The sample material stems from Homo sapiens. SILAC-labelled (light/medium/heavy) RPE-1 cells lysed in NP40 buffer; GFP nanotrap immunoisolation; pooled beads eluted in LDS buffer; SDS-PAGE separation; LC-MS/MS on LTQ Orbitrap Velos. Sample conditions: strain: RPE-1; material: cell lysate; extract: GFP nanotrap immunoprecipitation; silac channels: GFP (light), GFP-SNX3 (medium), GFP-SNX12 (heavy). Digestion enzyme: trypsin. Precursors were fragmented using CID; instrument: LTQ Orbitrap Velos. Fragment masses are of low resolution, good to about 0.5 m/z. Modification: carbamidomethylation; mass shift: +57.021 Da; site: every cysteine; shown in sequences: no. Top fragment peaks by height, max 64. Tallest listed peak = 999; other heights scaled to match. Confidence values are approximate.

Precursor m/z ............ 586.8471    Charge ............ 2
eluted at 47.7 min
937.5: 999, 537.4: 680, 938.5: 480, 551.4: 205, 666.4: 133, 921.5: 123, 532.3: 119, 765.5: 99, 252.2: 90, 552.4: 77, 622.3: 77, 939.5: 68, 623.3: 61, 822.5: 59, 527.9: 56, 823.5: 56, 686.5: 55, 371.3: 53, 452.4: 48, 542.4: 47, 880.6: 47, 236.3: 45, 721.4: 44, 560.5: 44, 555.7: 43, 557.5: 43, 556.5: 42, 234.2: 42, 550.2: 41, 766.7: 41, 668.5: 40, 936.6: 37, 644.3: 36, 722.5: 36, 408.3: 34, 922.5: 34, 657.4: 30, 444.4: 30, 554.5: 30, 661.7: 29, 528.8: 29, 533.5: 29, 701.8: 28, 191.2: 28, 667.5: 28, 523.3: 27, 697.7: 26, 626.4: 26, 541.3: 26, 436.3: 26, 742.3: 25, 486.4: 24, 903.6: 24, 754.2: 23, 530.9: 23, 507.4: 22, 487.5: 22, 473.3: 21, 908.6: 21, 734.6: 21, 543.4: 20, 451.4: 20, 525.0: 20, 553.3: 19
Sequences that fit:
1) VK(+8.01)GDVDVSLPK(+8.01) (confidence 0.99)
Precursor error: +1.1 ppm | Share of listed intensity explained: 68% | Cleavages seen: 8 of 10 | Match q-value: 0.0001 | Protein match: Neuroblast differentiation-associated protein AHNAK (AHNAK, Q09666) | Precursor neutral mass: 1171.680 Da | Stretches of unproven order: S8-L9, P10-K11
Peak identities:
ion	m/z
y2-H2O+	234.2
b2+	236.3
y2+	252.2
b4+	408.3
y4+	452.4
b5+	507.4
y10++	537.4
y5+	551.4
y5+ 13C	552.4
b6+	622.3
y6+	666.4
y6+ 13C	667.5
b7+	721.4
y7+	765.5
y7+ 13C	766.7
y8+	880.6
b9-H2O+	903.6
b9+	921.5
b9+ 13C	922.5
y9+	937.5
y9+ 13C	938.5